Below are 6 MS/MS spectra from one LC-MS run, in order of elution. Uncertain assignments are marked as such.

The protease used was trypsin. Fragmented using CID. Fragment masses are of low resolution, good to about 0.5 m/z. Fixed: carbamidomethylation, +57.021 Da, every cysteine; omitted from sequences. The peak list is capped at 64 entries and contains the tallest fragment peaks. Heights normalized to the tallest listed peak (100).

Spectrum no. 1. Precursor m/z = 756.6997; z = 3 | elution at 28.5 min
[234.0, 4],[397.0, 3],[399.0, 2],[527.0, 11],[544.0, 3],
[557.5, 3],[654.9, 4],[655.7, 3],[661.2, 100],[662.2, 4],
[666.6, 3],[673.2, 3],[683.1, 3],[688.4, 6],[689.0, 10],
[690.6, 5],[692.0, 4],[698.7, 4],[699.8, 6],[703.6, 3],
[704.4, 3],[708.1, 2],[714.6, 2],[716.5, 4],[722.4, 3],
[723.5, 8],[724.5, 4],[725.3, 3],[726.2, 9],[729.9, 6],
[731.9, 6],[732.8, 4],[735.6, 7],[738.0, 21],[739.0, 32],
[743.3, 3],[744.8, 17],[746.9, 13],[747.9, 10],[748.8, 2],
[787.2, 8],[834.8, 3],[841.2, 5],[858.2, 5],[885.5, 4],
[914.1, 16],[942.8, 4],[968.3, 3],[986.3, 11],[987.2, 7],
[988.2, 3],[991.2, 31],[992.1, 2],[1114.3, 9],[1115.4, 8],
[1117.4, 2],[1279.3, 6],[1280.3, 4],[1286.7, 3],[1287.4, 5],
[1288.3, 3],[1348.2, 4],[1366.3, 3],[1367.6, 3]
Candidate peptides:
1. EGTPGGTAQAGVEAQPARAENEK | 0.90
Marked peaks:
* 661.2 = y20+++
* 991.2 = y20++
* 914.1 = y18++
* 689.0 = y21-H2O+++ or y21-NH3+++
* 726.2 = b16++ or y14-H2O++
* 735.6 = y14++
* 699.8 = y13++
* 885.5 = y17++

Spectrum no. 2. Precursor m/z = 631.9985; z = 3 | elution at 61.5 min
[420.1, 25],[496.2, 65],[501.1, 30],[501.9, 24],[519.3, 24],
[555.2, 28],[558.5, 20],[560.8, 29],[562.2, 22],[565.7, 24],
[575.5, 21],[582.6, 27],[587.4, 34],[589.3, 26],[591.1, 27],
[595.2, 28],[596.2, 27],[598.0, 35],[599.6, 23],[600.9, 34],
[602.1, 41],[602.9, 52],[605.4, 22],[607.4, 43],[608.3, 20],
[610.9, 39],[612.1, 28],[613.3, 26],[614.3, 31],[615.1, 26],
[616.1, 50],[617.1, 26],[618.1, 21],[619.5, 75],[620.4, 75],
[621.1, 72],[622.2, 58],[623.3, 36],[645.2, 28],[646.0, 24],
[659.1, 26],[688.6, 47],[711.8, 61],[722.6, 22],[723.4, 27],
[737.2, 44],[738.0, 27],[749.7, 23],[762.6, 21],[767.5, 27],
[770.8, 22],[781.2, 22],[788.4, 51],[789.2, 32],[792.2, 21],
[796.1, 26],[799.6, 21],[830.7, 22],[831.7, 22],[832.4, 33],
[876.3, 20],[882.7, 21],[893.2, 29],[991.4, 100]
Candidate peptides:
1. FREWAVVLGDTTVTSGR | 0.99
Marked peaks:
* 602.9 = y12++
* 788.4 = b14++
* 688.6 = b12++
* 587.4 = b10++
* 832.4 = b15++
* 501.1 = b8++ or y5-H2O+
* 893.2 = y9+
* 796.1 = y15++
* 420.1 = y4+
* 519.3 = y5+

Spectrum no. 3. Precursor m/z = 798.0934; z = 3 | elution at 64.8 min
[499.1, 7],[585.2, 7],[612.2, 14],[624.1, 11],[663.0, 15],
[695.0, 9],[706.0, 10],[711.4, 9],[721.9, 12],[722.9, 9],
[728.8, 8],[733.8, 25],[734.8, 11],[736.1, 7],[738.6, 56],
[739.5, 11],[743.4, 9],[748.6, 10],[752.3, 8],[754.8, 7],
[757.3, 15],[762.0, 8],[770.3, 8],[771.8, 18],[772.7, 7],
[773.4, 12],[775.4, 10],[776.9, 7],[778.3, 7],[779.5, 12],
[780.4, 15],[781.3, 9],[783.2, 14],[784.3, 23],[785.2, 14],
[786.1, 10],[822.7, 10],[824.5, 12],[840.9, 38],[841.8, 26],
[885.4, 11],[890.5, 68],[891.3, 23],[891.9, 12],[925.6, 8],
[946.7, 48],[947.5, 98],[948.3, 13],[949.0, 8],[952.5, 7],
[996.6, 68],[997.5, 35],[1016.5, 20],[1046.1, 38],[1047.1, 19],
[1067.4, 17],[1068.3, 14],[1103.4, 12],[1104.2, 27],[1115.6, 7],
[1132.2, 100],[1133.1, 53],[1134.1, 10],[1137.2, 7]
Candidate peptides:
1. ERLTLPLGGAAAVDEYLEYRR | 0.95
Marked peaks:
* 1132.2 = y20++
* 890.5 = y16++
* 738.6 = b15-H2O++
* 946.7 = y17++
* 885.4 = b17++

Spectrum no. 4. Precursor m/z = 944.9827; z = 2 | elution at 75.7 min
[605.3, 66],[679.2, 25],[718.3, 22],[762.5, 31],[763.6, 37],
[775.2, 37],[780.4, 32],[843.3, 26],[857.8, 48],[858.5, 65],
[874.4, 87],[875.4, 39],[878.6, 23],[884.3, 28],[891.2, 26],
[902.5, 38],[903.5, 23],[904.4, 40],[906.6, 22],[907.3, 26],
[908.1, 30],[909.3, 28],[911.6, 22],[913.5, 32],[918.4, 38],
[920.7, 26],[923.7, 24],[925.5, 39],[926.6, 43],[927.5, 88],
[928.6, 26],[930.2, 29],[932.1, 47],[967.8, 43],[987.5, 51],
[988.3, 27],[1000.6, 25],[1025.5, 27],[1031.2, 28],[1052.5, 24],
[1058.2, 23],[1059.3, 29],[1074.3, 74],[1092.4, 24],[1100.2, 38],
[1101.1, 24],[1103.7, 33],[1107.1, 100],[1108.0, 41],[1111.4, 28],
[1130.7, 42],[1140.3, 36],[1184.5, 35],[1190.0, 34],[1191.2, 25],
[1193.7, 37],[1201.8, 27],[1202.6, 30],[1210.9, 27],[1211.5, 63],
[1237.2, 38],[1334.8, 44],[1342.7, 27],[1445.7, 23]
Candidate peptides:
1. AEINEMTIIVEDSPLSK | 0.90
Marked peaks:
* 874.4 = y8+
* 987.5 = y9+
* 875.4 = y8+ M+1
* 902.5 = b8+
* 775.2 = y7+
* 884.3 = b8-H2O+
* 909.3 = y16++
* 988.3 = y9+ M+1
* 1201.8 = y11+
* 1445.7 = b13+
* 903.5 = b8+ M+1

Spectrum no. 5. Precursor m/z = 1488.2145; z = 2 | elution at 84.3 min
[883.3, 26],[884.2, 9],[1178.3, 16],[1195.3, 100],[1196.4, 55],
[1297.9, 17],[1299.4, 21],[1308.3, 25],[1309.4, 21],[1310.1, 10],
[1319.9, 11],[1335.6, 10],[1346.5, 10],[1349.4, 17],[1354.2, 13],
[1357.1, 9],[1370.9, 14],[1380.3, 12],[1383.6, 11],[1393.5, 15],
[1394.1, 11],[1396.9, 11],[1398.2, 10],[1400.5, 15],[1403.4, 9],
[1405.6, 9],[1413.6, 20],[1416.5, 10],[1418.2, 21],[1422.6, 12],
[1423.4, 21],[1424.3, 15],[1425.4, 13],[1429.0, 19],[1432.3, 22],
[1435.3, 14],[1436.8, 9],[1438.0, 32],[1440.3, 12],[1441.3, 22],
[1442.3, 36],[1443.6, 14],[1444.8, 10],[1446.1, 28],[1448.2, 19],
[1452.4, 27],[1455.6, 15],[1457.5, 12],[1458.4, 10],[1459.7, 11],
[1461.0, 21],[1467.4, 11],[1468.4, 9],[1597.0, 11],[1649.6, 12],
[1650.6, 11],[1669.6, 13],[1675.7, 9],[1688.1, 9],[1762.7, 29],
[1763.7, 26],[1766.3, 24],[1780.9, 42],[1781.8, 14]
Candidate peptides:
1. VTATYNQSPASFLSSILPSQPDYCNSK | 0.60
2. anything else | 0.40
Marked peaks:
* 1195.3 = y10+
* 1196.4 = y10+ M+1
* 1780.9 = b17+
* 1762.7 = b17-H2O+
* 1763.7 = b17-H2O+ M+1
* 883.3 = y7+
* 1781.8 = b17+ M+1
* 1649.6 = b16-H2O+
* 1650.6 = b16-H2O+ M+1
* 1467.4 = b14+
* 1468.4 = b14+ M+1
* 884.2 = y7+ M+1

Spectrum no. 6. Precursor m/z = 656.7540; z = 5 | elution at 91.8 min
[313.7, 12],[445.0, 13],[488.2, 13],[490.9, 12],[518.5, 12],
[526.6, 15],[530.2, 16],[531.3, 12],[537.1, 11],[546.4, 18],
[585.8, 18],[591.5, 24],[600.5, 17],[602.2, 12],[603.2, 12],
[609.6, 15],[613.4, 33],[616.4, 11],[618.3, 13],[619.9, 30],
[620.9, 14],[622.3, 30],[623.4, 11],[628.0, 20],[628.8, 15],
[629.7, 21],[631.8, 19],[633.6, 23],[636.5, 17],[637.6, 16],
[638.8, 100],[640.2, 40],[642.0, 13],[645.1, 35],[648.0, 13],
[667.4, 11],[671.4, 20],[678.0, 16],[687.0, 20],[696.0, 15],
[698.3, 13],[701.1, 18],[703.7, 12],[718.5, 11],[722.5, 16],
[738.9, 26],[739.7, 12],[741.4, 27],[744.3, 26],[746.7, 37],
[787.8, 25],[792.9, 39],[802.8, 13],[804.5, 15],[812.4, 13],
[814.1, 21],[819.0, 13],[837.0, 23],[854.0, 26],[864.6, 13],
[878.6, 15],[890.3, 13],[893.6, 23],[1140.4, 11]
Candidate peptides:
1. RDGSIPLPAEILAGGCAGGSQVIFTNPLEIVK | 0.90
Marked peaks:
* 837.0 = y16++
* 701.1 = y12++
* 696.0 = b14++
* 804.5 = b16++
* 812.4 = y7+
* 698.3 = y6+
* 488.2 = y4+
* 313.7 = b6++
* 667.4 = b13++